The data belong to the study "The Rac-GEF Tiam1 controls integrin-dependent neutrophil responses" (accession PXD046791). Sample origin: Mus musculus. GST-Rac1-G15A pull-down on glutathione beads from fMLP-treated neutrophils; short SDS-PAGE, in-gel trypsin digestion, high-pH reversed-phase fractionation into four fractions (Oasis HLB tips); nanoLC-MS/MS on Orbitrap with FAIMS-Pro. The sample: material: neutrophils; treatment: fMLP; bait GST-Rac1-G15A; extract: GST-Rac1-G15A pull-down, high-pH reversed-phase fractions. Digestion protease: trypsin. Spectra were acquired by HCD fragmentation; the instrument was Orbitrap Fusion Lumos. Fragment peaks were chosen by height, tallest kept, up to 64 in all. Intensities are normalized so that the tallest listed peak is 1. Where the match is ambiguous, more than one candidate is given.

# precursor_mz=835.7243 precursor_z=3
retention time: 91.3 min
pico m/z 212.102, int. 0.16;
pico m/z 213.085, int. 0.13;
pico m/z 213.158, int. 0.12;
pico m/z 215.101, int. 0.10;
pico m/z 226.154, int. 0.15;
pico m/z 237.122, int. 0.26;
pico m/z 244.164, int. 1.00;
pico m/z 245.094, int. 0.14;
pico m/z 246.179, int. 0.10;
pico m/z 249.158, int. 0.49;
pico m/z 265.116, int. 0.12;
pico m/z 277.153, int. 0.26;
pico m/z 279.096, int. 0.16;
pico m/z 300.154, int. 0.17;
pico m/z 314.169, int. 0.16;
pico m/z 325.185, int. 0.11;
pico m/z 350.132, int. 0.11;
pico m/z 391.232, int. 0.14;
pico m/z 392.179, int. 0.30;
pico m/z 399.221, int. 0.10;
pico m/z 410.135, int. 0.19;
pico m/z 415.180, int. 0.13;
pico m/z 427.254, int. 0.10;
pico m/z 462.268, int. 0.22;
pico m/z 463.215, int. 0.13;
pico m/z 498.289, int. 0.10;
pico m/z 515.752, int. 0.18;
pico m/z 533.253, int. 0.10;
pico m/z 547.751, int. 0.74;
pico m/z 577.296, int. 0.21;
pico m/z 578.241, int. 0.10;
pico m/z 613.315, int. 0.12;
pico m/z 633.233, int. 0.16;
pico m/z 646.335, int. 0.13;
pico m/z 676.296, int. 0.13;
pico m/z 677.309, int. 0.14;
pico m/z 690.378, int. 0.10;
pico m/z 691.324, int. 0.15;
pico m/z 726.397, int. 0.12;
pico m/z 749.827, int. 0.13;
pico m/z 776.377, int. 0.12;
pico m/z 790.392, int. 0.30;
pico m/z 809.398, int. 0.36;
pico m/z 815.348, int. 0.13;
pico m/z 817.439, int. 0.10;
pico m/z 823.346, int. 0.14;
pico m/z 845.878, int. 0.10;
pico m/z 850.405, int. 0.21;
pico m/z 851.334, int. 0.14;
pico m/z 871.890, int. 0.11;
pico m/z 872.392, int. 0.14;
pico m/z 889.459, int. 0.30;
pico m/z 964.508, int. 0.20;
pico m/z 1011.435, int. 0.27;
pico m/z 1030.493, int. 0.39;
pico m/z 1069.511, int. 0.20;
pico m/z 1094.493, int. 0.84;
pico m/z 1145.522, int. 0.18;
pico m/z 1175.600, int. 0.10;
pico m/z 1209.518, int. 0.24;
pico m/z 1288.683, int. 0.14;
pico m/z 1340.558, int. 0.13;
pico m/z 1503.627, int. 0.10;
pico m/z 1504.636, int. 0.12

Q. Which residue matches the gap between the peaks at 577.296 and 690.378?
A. The step is 113.082; leucine or isoleucine (L/I) has residue mass 113.084 and matches it.

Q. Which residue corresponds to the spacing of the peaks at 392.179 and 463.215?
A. The separation is 71.036, consistent with alanine (A) at residue mass 71.037.

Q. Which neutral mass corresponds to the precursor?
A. From (m/z − 1.00728) × 3 we get 2504.151 Da.

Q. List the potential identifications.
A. LYDALDVVLYMDPM[Oxidation]C[Carbamidomethyl]LDAFPK
Confidence in the match: highly likely, 95%

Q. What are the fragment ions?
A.
- 244.164: y2
- 391.232: y3
- 462.268: y4
- 577.296: y5
- 690.378: y6
- 850.405: y7
- 1094.493: y9
- 547.751: y9^2
- 1209.518: y10
- 1340.558: y11
- 1503.627: y12
- 277.153: b2
- 392.179: b3
- 463.215: b4
- 691.324: b6
- 790.392: b7
- 889.459: b8
- 226.154: y2-18
- 1030.493: y9-64
- 515.752: y9-64^2
- 1145.522: y10-64
- 249.158: a2
- 213.085: int(DP)
- 213.158: int(VL)
- 215.101: int(DV)
- 245.094: int(PM[Oxidation])
- 279.096: int(YD)
- 300.154: int(DAL)
- 314.169: int(DVV)
- 350.132: int(YDA)
- 399.221: int(ALDV)
- 410.135: int(YMD)
- 415.180: int(DALD)
- 427.254: int(LDVV)
- 633.233: int(PM[Oxidation]C[Carbamidomethyl]LD)
- 1504.636: y12 iso1